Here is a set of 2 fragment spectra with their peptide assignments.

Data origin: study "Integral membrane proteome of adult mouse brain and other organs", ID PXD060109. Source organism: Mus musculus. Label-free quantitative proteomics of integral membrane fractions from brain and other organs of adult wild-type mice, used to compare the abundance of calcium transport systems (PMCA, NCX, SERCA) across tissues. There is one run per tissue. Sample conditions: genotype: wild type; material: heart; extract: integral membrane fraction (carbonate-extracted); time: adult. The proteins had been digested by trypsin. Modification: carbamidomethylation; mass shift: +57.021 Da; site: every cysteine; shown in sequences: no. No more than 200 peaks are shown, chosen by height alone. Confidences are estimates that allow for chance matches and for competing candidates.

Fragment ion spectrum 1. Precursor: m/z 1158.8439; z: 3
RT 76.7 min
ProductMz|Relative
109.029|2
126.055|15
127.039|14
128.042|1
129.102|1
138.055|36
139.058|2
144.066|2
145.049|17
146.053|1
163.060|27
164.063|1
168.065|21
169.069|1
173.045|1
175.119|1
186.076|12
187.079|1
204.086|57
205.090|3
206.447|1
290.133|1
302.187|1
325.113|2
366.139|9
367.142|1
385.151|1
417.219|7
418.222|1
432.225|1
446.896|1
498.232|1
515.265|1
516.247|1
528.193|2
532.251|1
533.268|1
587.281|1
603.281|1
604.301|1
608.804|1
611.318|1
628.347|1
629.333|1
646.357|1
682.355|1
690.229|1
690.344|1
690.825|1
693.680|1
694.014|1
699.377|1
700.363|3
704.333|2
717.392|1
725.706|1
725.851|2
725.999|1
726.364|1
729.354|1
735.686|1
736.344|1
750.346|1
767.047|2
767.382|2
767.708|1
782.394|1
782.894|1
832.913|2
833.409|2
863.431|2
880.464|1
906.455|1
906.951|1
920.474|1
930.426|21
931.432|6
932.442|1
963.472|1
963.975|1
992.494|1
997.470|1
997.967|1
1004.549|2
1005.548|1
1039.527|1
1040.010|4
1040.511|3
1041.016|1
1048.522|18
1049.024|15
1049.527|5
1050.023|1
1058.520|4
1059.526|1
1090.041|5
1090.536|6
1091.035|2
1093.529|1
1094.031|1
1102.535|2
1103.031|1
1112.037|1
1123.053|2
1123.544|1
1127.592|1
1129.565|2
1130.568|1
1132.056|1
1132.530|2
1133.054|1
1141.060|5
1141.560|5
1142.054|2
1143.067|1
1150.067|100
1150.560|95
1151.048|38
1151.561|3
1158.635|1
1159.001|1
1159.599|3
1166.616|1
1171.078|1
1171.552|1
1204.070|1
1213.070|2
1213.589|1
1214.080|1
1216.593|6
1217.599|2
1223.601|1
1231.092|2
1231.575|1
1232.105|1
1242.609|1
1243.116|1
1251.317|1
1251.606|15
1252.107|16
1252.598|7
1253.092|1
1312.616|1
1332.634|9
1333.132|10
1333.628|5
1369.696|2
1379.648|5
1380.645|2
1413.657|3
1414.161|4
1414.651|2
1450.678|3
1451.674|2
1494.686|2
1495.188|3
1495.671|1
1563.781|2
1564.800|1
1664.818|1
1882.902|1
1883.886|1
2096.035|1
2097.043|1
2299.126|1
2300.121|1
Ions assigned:
y1	175.12
y3	417.22
y4	532.25
y6	704.33
y8	930.43
y9	1058.52
y10	1129.57
y11	1216.59
y12	1379.65
y13	1450.68
y13^2	725.85
y14	1563.78
y14^2	782.39
y15	1664.82
y15^2	832.91
y16^2	906.46
b4	432.23
b7	717.39
b6-NH3	629.33
b7-NH3	700.36
b8-NH3	863.43
HexNAc fragment	138.06
HexNAc fragment	144.07
HexNAc-2H2O	168.07
HexNAc-H2O	186.08
HexNAc	204.09
HexHexNAc	366.14
Hex2HexNAc	528.19
Y1^3	767.05
Y0^2	1048.52
Y1^2	1150.07
Y2^2	1251.61
Y3^2	1332.63
Y4^2	1413.66
Y5^2	1494.69
Y0	2096.04
Y1	2299.13
HexNAc fragment isotope	139.06
HexNAc-2H2O isotope	169.07
HexNAc-H2O isotope	187.08
HexNAc isotope	205.09
HexHexNAc isotope	367.14
y3 isotope	418.22
Y1^3 isotope	767.38
y14^2 isotope	782.89
y15^2 isotope	833.41
y16^2 isotope	906.95
y8 isotope	931.43
y8 2nd isotope	932.44
Y0^2 isotope	1049.02
Y0^2 2nd isotope	1049.53
Y0^2 3rd isotope	1050.02
y9 isotope	1059.53
y10 isotope	1130.57
Y1^2 isotope	1150.56
y11 isotope	1217.60
Y2^2 isotope	1252.11
Y2^2 2nd isotope	1252.60
Y2^2 3rd isotope	1253.09
Y3^2 isotope	1333.13
Y3^2 2nd isotope	1333.63
y12 isotope	1380.65
Y4^2 isotope	1414.16
Y4^2 2nd isotope	1414.65
y13 isotope	1451.67
Y5^2 isotope	1495.19
Y0 isotope	2097.04
Y1 isotope	2300.12
Ranked matches:
  LGN(+1378.48)FTLAYSAKPETADNQR [fairly high]
Monoisotopic mass: 3473.5091 Da | Cleavages seen: 13 of 18 | Taxon: Mus musculus

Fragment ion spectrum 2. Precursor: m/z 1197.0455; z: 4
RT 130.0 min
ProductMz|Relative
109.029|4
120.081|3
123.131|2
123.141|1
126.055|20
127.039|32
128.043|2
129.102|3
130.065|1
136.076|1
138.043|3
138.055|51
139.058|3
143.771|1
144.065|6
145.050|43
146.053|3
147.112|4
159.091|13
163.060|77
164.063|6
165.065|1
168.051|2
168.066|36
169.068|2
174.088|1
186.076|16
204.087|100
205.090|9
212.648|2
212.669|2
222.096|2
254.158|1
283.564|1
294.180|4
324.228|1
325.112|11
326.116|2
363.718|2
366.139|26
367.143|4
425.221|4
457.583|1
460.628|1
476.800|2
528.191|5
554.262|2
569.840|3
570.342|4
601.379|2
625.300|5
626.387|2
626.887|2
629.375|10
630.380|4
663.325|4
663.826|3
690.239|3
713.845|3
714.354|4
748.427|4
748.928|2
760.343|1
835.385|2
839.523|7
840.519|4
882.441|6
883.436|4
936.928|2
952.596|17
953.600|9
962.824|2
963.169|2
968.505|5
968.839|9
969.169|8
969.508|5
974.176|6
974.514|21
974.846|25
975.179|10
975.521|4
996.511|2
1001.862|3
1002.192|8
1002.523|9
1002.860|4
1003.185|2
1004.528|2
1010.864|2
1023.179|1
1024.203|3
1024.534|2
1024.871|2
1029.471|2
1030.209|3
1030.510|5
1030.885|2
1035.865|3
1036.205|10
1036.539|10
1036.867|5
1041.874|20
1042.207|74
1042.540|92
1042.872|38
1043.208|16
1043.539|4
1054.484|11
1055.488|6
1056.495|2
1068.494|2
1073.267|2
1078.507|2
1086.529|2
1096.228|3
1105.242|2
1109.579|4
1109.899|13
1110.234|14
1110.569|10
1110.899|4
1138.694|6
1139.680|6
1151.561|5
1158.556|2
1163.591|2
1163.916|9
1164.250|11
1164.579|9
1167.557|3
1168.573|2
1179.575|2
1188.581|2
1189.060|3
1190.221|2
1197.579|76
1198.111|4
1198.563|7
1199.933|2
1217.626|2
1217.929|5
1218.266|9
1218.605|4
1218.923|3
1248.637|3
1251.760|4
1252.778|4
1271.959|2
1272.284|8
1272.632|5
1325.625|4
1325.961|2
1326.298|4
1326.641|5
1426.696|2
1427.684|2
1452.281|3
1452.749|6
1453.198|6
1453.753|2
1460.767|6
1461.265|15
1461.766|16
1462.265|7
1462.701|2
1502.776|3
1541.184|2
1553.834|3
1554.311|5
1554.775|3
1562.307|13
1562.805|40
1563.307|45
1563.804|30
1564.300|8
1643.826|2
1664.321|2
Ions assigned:
y1	147.11
y2	294.18
y3	425.22
y4	554.26
y5	625.30
y7	882.44
y9	1054.48
y10	1167.56
y12	1325.63
y12^2	663.33
y13	1426.70
y13^2	713.85
y15^2	835.39
b5	629.38
b6^2	363.72
b7	839.52
b8	952.60
b8^2	476.80
b9^2	569.84
b10	1251.76
b10^2	626.39
y1-H2O	129.10
a5	601.38
HexNAc fragment	138.06
HexNAc fragment	144.07
HexNAc-2H2O	168.07
HexNAc-H2O	186.08
HexNAc	204.09
HexHexNAc	366.14
Hex2HexNAc	528.19
Y0^3	974.18
Y1^3	1041.87
Y2^3	1109.58
Y3^3	1163.59
Y0^2	1460.77
Y1^2	1562.31
int PIL	324.23
immonium F	120.08
immonium W	159.09
HexNAc fragment isotope	139.06
HexNAc-2H2O isotope	169.07
HexNAc isotope	205.09
HexHexNAc isotope	367.14
b9^2 isotope	570.34
b10^2 isotope	626.89
b5 isotope	630.38
y12^2 isotope	663.83
b8 isotope	953.60
Y0^3 isotope	974.51
Y0^3 2nd isotope	974.85
Y0^3 3rd isotope	975.18
y9 isotope	1055.49
y9 2nd isotope	1056.50
Y3^3 isotope	1163.92
Y3^3 2nd isotope	1164.25
Y3^3 3rd isotope	1164.58
Y0^2 isotope	1461.27
Y0^2 2nd isotope	1461.77
Y0^2 3rd isotope	1462.27
Y1^2 isotope	1562.81
Y1^2 2nd isotope	1563.31
Y1^2 3rd isotope	1563.80
Ranked matches:
  RPYIVPILWLN(+1864.63)ETGTIGDEKAEMFK [fairly high]
Monoisotopic mass: 4784.1546 Da | Cleavages seen: 16 of 24 | Taxon: Mus musculus